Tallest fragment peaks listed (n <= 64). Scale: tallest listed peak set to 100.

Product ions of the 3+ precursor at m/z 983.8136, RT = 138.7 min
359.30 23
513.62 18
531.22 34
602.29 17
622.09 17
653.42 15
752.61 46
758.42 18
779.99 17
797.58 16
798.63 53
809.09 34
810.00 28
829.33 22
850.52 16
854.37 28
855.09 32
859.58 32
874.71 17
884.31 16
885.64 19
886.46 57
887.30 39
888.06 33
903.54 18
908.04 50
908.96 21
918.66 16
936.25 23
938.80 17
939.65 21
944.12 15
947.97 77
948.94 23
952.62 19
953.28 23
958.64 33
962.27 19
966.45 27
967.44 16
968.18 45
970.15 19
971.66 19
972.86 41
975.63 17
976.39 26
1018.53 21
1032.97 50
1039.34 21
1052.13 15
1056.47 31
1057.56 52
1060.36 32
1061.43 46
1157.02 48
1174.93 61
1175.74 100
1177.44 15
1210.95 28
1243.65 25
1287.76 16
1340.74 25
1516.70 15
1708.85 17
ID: [+229.1629]-LVGTSAQMC[+57.0215]EQC[+57.0215]IWGLGNIAGDSPR - 90%
Mods: a TMT 6/10/11-plex tag on the N-terminus, carbamidomethylation on C9 and carbamidomethylation on C12
Formula: C121[13C]4H202N35[15N]O40S3
Monoisotopic mass: 2948.4146 Da
Intensity explained: 28%
Cleavages seen: 9 of 24
Precursor neutral mass: 2948.419 Da
Stretches of unproven order: L1-T4, S5-C9, E10-I13, L16-G17, N18-I19, G21-D22, S23-R25
Explained peaks:
359.30 23 y3
513.62 18 ?
531.22 34 y5
602.29 17 y6
622.09 17 y12++
653.42 15 ?
752.61 46 ?
758.42 18 b6 or y14++
779.99 17 ?
797.58 16 ?
798.63 53 ?
809.09 34 ?
810.00 28 ?
829.33 22 y8
850.52 16 ?
854.37 28 b13++
855.09 32 ?
859.58 32 ?
874.71 17 ?
884.31 16 ?
885.64 19 ?
886.46 57 y9 or b7
887.30 39 ?
888.06 33 ?
903.54 18 ?
908.04 50 ?
908.96 21 ?
918.66 16 ?
936.25 23 ?
938.80 17 ?
939.65 21 ?
944.12 15 ?
947.97 77 ?
948.94 23 ?
952.62 19 ?
953.28 23 ?
958.64 33 ?
962.27 19 ?
966.45 27 ?
967.44 16 ?
968.18 45 ?
970.15 19 ?
971.66 19 ?
972.86 41 ?
975.63 17 ?
976.39 26 b15++
1018.53 21 ?
1032.97 50 ?
1039.34 21 ?
1052.13 15 b17-H2O++
1056.47 31 y11
1057.56 52 ?
1060.36 32 ?
1061.43 46 b17++
1157.02 48 ?
1174.93 61 b19++
1175.74 100 y21++
1177.44 15 b9
1210.95 28 ?
1243.65 25 ?
1287.76 16 ?
1340.74 25 ?
1516.70 15 ?
1708.85 17 ?

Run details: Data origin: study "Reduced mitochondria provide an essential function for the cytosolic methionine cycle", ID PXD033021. The biological material was derived from Paratrimastix pyriformis. Recorded for this sample: material: cells; tmt channels: differential centrifugation subcellular fractions (LOPIT). The proteins were cleaved with trypsin. These are CID spectra acquired on Orbitrap Fusion. The fragment scans are low resolution (about ±0.5 m/z).